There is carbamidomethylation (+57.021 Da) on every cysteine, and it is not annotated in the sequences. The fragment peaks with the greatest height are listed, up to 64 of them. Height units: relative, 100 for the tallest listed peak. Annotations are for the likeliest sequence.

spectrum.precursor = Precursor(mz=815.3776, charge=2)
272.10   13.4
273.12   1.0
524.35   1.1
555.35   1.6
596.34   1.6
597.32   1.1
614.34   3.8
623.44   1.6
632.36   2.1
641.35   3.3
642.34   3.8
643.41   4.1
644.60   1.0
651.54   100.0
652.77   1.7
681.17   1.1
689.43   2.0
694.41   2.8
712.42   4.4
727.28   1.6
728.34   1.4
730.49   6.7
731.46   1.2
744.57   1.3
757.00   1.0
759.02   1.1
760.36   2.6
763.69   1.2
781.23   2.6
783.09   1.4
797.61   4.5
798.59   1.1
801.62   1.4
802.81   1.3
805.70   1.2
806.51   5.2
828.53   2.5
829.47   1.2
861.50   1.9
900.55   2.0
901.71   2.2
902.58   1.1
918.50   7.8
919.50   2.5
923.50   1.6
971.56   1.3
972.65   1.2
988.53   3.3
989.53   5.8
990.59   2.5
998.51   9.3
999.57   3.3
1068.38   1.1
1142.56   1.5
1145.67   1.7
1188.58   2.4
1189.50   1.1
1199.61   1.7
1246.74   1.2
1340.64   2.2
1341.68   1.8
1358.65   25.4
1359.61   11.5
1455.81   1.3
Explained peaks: 1358.65 = b(15) | 272.10 = y(2) | 1359.61 = b(15) isotope | 998.51 = y(10) | 730.49 = y(15)++ | 806.51 = p-H2O++ | 712.42 = b(8)-NH3 | 642.34 = y(6) | 614.34 = b(7)-H2O | 999.57 = y(10) isotope | 988.53 = b(11) | 1340.64 = b(15)-H2O | 632.36 = b(7) | 1341.68 = b(15)-H2O isotope | 555.35 = y(5)
Likeliest peptide: LGPYGGSPGSDSPADPR
Reliability: 99%
Modifications: none
Chemical formula: C69H104N20O26
Calculated monoisotopic mass: 1628.7431 Da
Explained intensity: 34%
Bond coverage: 5 of 16
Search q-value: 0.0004
Protein match: Uncharacterized protein (CHLRE_13g578100v5, A0A2K3D060)
Position in protein: 1026-1042
Organism: Chlamydomonas reinhardtii
Measured neutral mass: 1628.741 Da
Order not shown by the fragments: L1-G2, P3-S7, P8-D11, P13-D15, P16-R17

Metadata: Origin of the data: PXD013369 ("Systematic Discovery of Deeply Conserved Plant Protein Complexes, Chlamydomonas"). The sample was obtained from Chlamydomonas reinhardtii. Conditions of this sample: run type: fraction series; strain: UTEX 2337 (cell wall-less); material: whole cells; extract: nuclear extract (CelLytic PN kit); method: size exclusion fractionation (BioSep-SEC-s4000), Orbitrap Fusion; fraction: 27. Proteins were cut into peptides with trypsin. Fragment m/z values are accurate only to about 0.5.